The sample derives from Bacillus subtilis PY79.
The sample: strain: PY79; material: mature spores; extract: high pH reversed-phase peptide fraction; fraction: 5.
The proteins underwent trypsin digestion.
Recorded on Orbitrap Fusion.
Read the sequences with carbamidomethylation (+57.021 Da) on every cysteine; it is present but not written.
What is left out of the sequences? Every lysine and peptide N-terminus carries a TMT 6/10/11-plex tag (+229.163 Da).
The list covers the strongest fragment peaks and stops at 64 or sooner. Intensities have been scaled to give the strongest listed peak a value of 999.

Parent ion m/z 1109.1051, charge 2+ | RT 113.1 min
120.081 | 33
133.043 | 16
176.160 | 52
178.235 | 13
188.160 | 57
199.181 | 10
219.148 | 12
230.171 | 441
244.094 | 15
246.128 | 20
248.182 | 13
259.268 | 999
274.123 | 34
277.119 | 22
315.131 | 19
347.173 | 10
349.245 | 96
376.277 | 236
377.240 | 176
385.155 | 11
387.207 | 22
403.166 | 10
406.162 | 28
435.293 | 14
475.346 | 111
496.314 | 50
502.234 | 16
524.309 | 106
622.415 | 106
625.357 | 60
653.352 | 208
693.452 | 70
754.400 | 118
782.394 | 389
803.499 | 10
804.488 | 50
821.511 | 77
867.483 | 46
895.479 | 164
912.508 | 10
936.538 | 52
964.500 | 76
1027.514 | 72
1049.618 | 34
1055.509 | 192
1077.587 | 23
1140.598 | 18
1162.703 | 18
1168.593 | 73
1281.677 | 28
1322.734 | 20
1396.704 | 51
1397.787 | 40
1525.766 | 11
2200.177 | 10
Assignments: immonium F at 120.08; immonium C(cam) at 133.04; cleaved tag at 230.17; int DQ at 244.09; int IC-28 at 246.13; int IC at 274.12; int FE at 277.12; int DQA at 315.13; int QAF at 347.17; a1 at 349.25; y1 at 376.28; b1 at 377.24; int EIC-18 at 385.16; int ICL at 387.21; int EIC at 403.17; int FEE at 406.16; y2 at 475.35; a2 at 496.31; int CLLD at 502.23; b2 at 524.31; y3 at 622.42; a3 at 625.36; b3 at 653.35; y4 at 693.45; a4 at 754.40; b4 at 782.39; y5-17 at 804.49; y5 at 821.51; a5 at 867.48; b5 at 895.48; y6 at 936.54; a6 at 1027.51; y7 at 1049.62; b6 at 1055.51; a7 at 1140.60; y8 at 1162.70; b7 at 1168.59; b8 at 1281.68; y9 at 1322.73; b9 at 1396.70
Leading candidate: FFEEICLLDQAFVK
Confidence in the match: 0.99
Could also be: none in contention
Calculated mass: 2216.1957 Da; Precursor mass error: -0.0 ppm; Explained intensity: 71%; Observed mass: 2216.196 Da